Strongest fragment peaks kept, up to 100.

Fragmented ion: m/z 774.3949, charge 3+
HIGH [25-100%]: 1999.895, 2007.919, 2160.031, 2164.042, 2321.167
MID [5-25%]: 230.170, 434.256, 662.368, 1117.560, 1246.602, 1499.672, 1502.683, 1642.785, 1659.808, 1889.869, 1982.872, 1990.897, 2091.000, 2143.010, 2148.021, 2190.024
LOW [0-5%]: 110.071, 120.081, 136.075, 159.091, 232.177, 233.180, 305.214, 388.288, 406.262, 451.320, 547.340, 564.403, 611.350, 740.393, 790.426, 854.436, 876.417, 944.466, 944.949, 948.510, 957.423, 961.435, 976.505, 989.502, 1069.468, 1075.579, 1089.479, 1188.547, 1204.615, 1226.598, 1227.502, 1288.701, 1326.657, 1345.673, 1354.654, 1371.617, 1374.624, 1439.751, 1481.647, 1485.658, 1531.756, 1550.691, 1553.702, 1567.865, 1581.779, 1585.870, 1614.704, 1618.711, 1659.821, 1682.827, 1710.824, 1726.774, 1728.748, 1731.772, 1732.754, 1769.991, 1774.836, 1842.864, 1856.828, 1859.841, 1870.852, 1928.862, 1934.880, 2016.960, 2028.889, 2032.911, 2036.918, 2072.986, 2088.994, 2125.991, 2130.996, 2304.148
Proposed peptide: [TMTpro]-ELDQWVEQLNEC[Carbamidomethyl]K[TMTpro] with a sodium ion in place of a proton (+21.982 Da); the site is not settled, strong, 90%
From protein: Serine/threonine-protein phosphatase 2A catalytic subunit beta isoform (Ppp2cb, P62716)
Location: 9-21
Organism: Rattus norvegicus
Peak assignments: Imm-W at 159.091, intact tag at 305.214, a1 at 406.262, b1 at 434.256, y1 at 451.320, b2 at 547.340, y2 at 611.350, b3 at 662.368, y3 at 740.393, b4 at 790.426, y4 at 854.436, y12 2+ at 944.466, a5 at 948.510, b5 at 976.505, b6 at 1075.579, b7 at 1226.598, y7 at 1246.602, a8 at 1326.657, y8 at 1345.673, b8 at 1354.654, y9 at 1531.756, b10 at 1581.779, y10-NH3 at 1642.785, y10 at 1659.808, a11 at 1682.827, b11 at 1710.824, y11 at 1774.836, a12 at 1842.864, b12 at 1870.852, parent at 2321.167

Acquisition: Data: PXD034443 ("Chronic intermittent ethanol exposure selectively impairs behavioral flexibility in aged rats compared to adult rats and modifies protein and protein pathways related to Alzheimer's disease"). Source organism: Rattus norvegicus. Conditions of this sample: material: hippocampus; time: aged (70 weeks old at start); tmt mix: ethanol gavage and water gavage rats; fraction: 21. Proteolysis: trypsin. The mass spectrometer was Q Exactive HF.